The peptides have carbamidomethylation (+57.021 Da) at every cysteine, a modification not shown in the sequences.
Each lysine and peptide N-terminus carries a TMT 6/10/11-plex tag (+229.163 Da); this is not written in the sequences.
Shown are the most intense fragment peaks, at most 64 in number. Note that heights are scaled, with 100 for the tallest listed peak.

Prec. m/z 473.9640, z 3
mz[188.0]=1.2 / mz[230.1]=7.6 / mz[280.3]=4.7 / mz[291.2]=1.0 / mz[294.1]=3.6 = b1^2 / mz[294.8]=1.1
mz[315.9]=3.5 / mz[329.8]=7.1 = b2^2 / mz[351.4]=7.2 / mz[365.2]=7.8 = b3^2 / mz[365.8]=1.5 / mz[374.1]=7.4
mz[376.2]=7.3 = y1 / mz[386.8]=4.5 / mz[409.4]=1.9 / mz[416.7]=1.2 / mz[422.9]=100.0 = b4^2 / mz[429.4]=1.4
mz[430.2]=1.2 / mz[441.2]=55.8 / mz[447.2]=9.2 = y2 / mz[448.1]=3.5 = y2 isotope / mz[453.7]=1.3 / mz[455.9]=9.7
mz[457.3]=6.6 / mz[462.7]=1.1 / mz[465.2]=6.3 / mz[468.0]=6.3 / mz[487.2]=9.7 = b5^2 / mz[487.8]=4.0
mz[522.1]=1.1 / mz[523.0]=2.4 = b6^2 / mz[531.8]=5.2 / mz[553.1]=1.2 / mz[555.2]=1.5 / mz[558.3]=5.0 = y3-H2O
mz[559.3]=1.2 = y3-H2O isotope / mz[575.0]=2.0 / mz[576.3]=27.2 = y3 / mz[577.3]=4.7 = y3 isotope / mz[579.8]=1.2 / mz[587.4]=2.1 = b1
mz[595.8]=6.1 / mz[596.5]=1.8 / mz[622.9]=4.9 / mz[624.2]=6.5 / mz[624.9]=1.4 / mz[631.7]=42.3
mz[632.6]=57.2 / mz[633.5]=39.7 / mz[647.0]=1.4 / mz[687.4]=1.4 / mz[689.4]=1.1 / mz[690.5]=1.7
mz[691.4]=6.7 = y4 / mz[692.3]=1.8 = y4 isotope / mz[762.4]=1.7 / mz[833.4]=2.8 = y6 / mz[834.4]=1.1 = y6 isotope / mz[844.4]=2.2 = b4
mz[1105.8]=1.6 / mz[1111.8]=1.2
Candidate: KAADEAK - almost certain
Modified residues: only the fixed ones | Elemental formula: C54[13C]12H113N12[15N]3O18 | Monoisotopic mass: 1418.8702 Da | Intensity explained: 39% | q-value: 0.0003 | Organism: Homo sapiens | Order not fixed by the main ion series: none

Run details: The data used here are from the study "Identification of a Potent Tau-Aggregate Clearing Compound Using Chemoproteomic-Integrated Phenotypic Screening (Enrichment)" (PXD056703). The sample material stems from Homo sapiens. Conditions of this sample: strain: SH-SY5Y; material: cell lysate; extract: streptavidin enrichment of probe-labelled proteins. The protease here was trypsin. Acquisition: CID on Orbitrap Fusion Lumos. Fragment masses are of low resolution, good to about 0.5 m/z.